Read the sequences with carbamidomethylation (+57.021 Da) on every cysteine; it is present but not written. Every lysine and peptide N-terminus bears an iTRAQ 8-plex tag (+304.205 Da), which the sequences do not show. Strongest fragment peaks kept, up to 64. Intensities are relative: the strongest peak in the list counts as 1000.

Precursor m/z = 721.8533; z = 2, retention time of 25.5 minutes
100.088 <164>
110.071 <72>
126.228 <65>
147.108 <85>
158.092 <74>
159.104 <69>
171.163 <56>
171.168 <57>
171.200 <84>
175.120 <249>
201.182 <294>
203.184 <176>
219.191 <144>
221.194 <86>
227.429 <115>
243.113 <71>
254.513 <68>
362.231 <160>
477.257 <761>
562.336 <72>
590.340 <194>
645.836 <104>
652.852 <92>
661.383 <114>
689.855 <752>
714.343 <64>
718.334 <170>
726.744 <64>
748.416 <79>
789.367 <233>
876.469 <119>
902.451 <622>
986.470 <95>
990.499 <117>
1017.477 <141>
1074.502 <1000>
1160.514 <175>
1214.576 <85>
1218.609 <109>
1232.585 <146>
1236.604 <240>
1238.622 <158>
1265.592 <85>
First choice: GDIASQNM(ox)MR [0.55] / GDIASQNMM(ox)R [0.45]
Same sequence; the site is what is uncertain.
Ions assigned under the best match:
- b2, 477.257
- precursor-CH4SO^2+, 689.855
- y8-CH4SO, 902.451
- y1, 175.120
- y7-CH4SO, 789.367
- b3, 590.340
- b1, 362.231
- y9-CH4SO, 1017.477
- b6, 876.469
- b7, 990.499
- b4, 661.383
- b5, 748.416
- y1-NH3, 158.092
- a3, 562.336

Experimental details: Sample from Capra hircus. Conditions of this sample: strain: Anhui white goat; material: ovary; itraq mix: prepubertal and pubertal ovaries. Protein cleavage by trypsin. Data were collected on Q Exactive HF.